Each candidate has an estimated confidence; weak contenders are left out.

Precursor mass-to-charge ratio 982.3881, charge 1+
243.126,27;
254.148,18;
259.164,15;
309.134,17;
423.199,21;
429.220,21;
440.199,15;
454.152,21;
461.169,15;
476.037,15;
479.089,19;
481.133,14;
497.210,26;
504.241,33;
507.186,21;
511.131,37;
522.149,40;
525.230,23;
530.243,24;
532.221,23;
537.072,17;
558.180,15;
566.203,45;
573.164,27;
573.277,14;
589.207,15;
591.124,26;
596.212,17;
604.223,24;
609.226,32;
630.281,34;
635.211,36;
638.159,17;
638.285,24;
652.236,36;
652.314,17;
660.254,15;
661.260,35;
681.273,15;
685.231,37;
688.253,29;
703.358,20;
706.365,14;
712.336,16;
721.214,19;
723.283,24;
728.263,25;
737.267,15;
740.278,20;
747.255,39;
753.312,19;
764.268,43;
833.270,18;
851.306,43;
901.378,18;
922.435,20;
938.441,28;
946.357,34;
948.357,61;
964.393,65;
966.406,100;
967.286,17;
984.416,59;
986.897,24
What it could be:
1. LESSDCESL (confidence 99%)
Chemical formula: C38H63N9O19S | Theoretical neutral mass: 981.3961 Da | Error: -15.5 ppm | Share of listed intensity explained: 19% | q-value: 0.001 | Protein: DNA damage-inducible transcript 4 protein (DDIT4, Q9NX09) | Protein's organism: Homo sapiens | Residues whose order the peaks leave open: L1-E2
Fragment ions: precursor-H2O (964.393) | y5 (566.203) | b8 (851.306) | b7 (764.268) | b6 (635.211) | b2 (243.126) | b5 (532.221) | y7 (740.278) | b8-H2O (833.270)

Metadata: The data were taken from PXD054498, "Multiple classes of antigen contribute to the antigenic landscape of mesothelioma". The origin of the sample is Homo sapiens. Recorded for this sample: material: pleural effusion cells; clinical group: epithelioid malignant pleural mesothelioma; extract: HLA class I peptides (W6/32 immunoprecipitation). Take into account that no protease digestion was applied to these peptides. Acquisition was done on Bruker Daltonics timsTOF series.